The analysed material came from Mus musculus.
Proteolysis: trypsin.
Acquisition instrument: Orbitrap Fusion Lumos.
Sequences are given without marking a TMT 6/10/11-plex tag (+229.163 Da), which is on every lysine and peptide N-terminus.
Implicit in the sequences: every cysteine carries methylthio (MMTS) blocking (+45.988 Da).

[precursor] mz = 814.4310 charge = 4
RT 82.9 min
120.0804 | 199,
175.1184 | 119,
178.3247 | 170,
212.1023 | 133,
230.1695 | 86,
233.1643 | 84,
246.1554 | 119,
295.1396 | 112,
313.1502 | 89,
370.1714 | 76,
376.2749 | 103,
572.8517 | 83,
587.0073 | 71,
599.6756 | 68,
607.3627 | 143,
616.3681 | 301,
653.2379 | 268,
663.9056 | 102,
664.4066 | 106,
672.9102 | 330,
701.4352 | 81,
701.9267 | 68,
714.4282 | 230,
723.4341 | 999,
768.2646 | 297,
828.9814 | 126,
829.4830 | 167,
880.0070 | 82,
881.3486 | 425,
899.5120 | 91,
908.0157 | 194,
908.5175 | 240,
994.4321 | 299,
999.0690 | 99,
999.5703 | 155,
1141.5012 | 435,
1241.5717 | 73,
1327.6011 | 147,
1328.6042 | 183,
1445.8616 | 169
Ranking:
1. DKLELSSITPNTGISVFIIDCEEAR 99%
Molecular formula: C136[13C]8H238N32[15N]2O46S2
Calculated mass: 3253.6980 Da
Precursor mass error: -1.0 ppm
Matched intensity: 88%
Bonds covered: 14 of 24
Protein: Fructose-2,6-bisphosphatase TIGAR (Tigar, Q8BZA9)
Position in protein: 222-246
Organism: Mus musculus
Residues whose order the peaks leave open: D1-S6, P10-N11, T12-G13, S15-V16, C21-E23
Fragment annotation: 723.4341 (b9²⁺), 1141.5012 (y9), 881.3486 (y7), 672.9102 (b8²⁺), 616.3681 (b7²⁺), 994.4321 (y8), 768.2646 (y6), 653.2379 (y5), 908.5175 (b13²⁺+i), 714.4282 (b9-H2O²⁺), 120.0804 (F immonium), 908.0157 (b13²⁺), 1328.6042 (y11+i), 1445.8616 (b9), 829.4830 (b11²⁺+i), 999.5703 (b15-NH3²⁺), 1327.6011 (y11), 607.3627 (b7-H2O²⁺), 212.1023 (int(PN)), 828.9814 (b11²⁺), 175.1184 (y1), 246.1554 (y2), 295.1396 (int(TPN-H2O)), 664.4066 (b8-H2O²⁺+i), 663.9056 (b8-H2O²⁺), 999.0690 (b15-H2O²⁺), 313.1502 (int(TPN)), 230.1695 (whole tag), 572.8517 (b6²⁺), 370.1714 (int(PNTG))